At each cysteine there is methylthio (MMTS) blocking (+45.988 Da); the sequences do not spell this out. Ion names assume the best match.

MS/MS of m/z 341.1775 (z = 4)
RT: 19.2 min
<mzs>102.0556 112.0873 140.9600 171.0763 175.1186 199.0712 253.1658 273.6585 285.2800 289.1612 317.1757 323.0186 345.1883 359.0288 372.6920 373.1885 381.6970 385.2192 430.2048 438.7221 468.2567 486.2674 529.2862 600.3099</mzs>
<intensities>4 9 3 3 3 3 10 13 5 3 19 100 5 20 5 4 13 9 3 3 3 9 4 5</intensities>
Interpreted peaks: 175.12 = y1, 273.66 = y4^2+, 317.18 = y5^2+, 381.70 = y6^2+, 438.72 = y7^2+, 385.22 = b3, 486.27 = b4, 600.31 = b5, 529.29 = y4-17, 372.69 = y6-18^2+, 373.19 = y6-17^2+, 430.20 = y7-17^2+, 253.17 = b2-17, 468.26 = b4-18, 102.06 = E immonium, 112.09 = R-17 immonium
Proposed peptides:
#1 LRDTNESTNRR - almost certain, 99%
PTMs: none
Error: +0.1 ppm
Explained intensity: 45%
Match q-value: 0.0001
Source protein: Endoplasmic reticulum vesicle protein 25 (ERV25, P54837)
Location: 168-178
Precursor neutral mass: 1360.681 Da
Order not fixed by the main ion series: L1-D3, T8-R10

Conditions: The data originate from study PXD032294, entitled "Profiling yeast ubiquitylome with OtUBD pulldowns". Sample: Saccharomyces cerevisiae. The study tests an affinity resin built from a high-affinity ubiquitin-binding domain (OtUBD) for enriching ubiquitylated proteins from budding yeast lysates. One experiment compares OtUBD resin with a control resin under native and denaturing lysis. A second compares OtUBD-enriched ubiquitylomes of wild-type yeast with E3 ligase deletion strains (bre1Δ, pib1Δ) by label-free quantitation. Experimental condition: material: whole cell lysate, affinity pulldown eluate; medium: YPD; time: mid-exponential phase. The proteins were cleaved with trypsin. Run on Q Exactive.